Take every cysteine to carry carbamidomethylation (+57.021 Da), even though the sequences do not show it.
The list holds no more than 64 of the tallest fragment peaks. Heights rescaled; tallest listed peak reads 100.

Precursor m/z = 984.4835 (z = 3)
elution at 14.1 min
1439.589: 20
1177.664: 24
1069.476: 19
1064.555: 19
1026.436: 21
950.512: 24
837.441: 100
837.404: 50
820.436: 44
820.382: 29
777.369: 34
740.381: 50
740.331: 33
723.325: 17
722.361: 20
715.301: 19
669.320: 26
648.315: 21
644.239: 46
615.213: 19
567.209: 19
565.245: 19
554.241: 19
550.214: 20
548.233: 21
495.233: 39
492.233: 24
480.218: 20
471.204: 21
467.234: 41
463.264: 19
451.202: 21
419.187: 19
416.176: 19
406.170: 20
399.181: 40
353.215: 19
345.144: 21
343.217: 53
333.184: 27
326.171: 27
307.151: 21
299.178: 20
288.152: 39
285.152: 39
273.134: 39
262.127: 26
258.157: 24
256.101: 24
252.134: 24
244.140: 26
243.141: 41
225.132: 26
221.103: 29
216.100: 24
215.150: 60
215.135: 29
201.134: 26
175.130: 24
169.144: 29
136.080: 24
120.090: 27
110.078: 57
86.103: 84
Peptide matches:
1) LEIGSLVEDDFHNFSALNLPPYHPAR, probability 60%
Matched peaks: y7 = 837.441; y6 = 740.381; a2 = 215.135; b12-H2O(2+) = 669.320; y8 = 950.512; y10 = 1177.664; y9 = 1064.555

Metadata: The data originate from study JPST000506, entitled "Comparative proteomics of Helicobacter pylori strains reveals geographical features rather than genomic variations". Sample details: organism: Helicobacter pylori. Cleavage enzyme: trypsin.